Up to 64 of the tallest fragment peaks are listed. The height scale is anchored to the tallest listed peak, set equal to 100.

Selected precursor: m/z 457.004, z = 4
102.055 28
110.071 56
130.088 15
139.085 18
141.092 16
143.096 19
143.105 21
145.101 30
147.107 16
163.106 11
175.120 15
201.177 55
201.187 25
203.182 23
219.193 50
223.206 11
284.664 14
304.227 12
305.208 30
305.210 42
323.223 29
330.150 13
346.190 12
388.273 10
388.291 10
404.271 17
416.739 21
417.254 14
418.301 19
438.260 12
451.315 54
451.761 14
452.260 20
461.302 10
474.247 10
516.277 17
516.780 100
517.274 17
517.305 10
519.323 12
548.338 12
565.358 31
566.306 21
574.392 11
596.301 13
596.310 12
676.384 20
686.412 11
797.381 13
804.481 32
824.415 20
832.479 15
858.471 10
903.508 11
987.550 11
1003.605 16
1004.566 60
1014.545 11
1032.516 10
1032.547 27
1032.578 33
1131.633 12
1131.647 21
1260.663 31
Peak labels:
102.06  E immonium
305.21  cleaved tag
416.74  b4^2+
451.32  y1
452.26  b5^2+
516.78  b6^2+
548.34  y2-17
565.36  y2
566.31  b7^2+
574.39  b2
676.38  y3-18
686.41  b3-17
804.48  a4
832.48  b4
903.51  b5
1004.57  a6
1014.55  b6-18
1032.55  b6
1131.63  b7
1260.66  b8
Rank 1: [+304.2054]-LREEAEVENK[+304.2054]
Confidence in the match: 99%
Molecular formula: C64[13C]14H133N21[15N]2O26 | Explained intensity: 41% | Backbone bonds with an ion: 7 of 9 | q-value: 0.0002 | Stretches of unproven order: L1-R2

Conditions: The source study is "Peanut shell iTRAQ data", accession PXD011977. Organism: Arachis hypogaea. Sample details: run type: fraction series; material: shell; extract: high-pH reversed-phase peptide fraction; itraq channels: mixed treatment conditions. For digestion, trypsin was used. Data were collected on TripleTOF 5600.